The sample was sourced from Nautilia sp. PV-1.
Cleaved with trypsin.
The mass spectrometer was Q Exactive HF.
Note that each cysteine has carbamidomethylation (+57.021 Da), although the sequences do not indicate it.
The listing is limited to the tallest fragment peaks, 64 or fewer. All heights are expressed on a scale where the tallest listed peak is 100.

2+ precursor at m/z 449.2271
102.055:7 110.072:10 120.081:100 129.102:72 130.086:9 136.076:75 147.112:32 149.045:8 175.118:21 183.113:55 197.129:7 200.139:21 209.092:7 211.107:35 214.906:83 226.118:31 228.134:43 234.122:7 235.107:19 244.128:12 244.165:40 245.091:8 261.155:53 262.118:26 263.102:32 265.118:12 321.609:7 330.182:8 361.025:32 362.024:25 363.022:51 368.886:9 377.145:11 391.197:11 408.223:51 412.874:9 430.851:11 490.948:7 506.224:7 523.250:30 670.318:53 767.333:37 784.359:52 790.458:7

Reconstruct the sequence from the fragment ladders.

A precursor at m/z 449.2271 with charge 2+ means a neutral mass of 896.440 Da.

The y ions, taken from the C-terminus, build up from water plus a proton (19.018):
y1 147.112: +128.094 = K
y2 261.155: +114.043 = N
y3 408.223: +147.068 = F
y4 523.250: +115.027 = D
y5 670.318: +147.068 = F
y6 784.359: +114.041 = N
MH+ exceeds the last y ion by 113.09, corresponding to L/I

The peptide in the match is LNFDFNK, at 896.439 Da by calculation. The ladders do not distinguish L from I.

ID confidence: 0.99
Marked peaks: 120.081 is imm F, 129.102 is y1-H2O, 130.086 is y1-NH3, 147.112 is y1, 200.139 is a2, 211.107 is b2-NH3, 228.134 is b2, 234.122 is int(NF-CO), 235.107 is int(FD-CO), 244.128 is y2-NH3, 261.155 is y2, 262.118 is int(NF), 263.102 is int(FD), 377.145 is int(NFD), 391.197 is y3-NH3, 408.223 is y3, 506.224 is y4-NH3, 523.250 is y4, 670.318 is y5, 767.333 is y6-NH3, 784.359 is y6